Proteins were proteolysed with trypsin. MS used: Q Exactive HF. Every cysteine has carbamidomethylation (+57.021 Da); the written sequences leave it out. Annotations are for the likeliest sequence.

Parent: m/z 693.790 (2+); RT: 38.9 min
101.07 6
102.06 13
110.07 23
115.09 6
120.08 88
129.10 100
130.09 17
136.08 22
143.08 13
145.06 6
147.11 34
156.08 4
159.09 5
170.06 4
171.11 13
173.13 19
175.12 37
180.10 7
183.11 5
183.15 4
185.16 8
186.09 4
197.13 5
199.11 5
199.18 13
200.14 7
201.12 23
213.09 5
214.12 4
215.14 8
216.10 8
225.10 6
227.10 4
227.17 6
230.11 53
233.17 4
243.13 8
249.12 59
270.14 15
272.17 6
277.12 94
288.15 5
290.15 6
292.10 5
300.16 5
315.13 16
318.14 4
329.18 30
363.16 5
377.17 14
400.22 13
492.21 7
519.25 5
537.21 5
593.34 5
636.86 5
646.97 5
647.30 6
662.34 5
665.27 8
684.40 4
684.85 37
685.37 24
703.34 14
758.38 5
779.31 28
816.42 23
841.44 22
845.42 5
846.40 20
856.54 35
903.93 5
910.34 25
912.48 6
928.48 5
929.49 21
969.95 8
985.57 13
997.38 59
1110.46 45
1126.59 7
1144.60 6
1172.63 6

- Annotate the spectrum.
  175.12 = y1 | 290.15 = y2 | 377.17 = y3 | 537.21 = y4 | 665.27 = y5 | 779.31 = y6 | 910.34 = y7 | 997.38 = y8 | 1110.46 = y9 | 277.12 = b2 | 249.12 = a2 | 101.07 = imm. Q | 102.06 = imm. E | 120.08 = imm. F

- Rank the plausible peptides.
  1) FELSMNQCSDR (0.99)

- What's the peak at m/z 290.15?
  The peak at m/z 290.15 is the ion y2, which here means the last 2 residues (DR), charge 1+.

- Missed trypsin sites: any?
  It has none.

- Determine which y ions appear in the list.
  y1, y2, y3, y4, y5, y6, y7, y8 and y9.

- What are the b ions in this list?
  b2.